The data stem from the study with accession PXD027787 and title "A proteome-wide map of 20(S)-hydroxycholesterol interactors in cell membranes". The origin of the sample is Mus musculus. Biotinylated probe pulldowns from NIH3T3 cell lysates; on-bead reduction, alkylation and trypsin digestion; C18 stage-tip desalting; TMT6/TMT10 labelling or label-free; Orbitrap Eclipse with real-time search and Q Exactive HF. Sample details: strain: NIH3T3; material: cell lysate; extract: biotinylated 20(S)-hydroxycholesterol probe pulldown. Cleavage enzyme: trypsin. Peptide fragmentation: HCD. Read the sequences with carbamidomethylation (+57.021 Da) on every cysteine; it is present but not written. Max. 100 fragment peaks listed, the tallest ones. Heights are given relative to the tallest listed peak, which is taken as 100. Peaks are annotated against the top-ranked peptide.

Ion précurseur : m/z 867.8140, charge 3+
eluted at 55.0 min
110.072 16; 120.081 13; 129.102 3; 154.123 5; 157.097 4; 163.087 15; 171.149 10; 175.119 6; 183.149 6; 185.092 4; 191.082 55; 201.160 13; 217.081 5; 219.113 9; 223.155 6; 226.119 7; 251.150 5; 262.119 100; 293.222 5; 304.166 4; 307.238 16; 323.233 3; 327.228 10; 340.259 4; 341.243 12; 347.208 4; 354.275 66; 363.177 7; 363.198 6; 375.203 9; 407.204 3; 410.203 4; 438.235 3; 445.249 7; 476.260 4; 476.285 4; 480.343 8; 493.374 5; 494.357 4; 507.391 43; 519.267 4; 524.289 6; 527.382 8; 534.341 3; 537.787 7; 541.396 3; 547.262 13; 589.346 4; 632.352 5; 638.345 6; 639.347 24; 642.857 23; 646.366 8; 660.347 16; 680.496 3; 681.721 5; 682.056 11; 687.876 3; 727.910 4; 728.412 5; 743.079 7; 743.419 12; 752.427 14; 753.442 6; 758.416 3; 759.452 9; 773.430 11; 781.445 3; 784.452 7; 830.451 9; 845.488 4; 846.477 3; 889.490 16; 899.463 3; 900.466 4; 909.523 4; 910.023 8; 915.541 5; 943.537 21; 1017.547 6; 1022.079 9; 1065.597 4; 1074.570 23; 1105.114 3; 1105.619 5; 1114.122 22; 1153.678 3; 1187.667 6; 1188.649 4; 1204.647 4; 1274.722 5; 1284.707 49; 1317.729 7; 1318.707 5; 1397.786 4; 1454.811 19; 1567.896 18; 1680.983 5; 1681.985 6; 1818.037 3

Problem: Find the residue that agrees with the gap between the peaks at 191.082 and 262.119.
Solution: The spacing of 71.037 matches alanine (A), whose residue mass is 71.037.

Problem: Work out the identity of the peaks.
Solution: 175.12: y1 +R, 363.20: y3 +ST, 476.29: y4 +L, 639.35: y5 +Y, 752.43: y6 +I, 889.49: y7 +H, 445.25: y7(2+), 1017.55: y8 +Q, 1074.57: y9 +G, 537.79: y9(2+), 1284.71: y11 +PI, 642.86: y11(2+), 1397.79: y12 +L, 1454.81: y13 +G, 727.91: y13(2+), 1567.90: y14 +L, 784.45: y14(2+), 1680.98: y15 +I, 1818.04: y16 +H, 909.52: y16(2+), 1022.08: y18(2+) +PQ, 1065.60: y19(2+) +S, 1114.12: y20(2+) +P, 743.08: y20(3+), 191.08: b1 +[Carbamyl]-F, 262.12: b2 +A, 375.20: b3 +L, 1204.65: b11, 1317.73: b12 +L, 1105.11: y20-H2O(2+), 163.09: a1, 347.21: a3, 157.10: int(PS-CO), 185.09: int(PS), 223.16: int(HI-CO), 226.12: int(PQ), 251.15: int(HI), 363.18: int(PQH), 410.20: int(PSPQ), 476.26: int(PQHI), 547.26: int(PSPQH), 589.35: int(PQHIL), 646.37: int(PQHILG), 660.35: int(PSPQHI), 110.07: immonium H, 120.08: immonium F, 728.41: y13(2+) 13C, 743.42: y20(3+) 13C, 910.02: y16(2+) 13C, 1105.62: y20-H2O(2+) 13C, 1681.99: y15 13C

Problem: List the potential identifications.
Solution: [Carbamyl]-FALPSPQHILGLPIGQHIYLSTR
Certainty: 90%
Competing matches: none in contention